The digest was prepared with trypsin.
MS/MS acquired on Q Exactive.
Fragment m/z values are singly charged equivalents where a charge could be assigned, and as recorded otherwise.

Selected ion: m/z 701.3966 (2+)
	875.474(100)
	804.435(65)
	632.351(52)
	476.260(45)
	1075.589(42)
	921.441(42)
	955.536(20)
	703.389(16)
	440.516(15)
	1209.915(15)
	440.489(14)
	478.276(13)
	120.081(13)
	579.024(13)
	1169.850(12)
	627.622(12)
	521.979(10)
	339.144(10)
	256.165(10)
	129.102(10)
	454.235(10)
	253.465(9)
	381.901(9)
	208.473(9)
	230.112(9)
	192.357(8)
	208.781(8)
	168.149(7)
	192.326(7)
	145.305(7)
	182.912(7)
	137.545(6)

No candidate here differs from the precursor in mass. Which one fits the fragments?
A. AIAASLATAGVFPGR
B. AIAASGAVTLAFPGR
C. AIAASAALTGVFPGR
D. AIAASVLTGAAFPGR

Which one? A, AIAASLATAGVFPGR. The counts of b and y ions that match are 7 for A, 3 for B, 4 for C and 3 for D.

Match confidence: confident, 99%
Annotated peaks:
mz,ion
120.081,imm F
230.112,AAS internal
256.165,b3
476.260,y4
632.351,y6
703.389,y7
804.435,y8
875.474,y9
1075.589,y11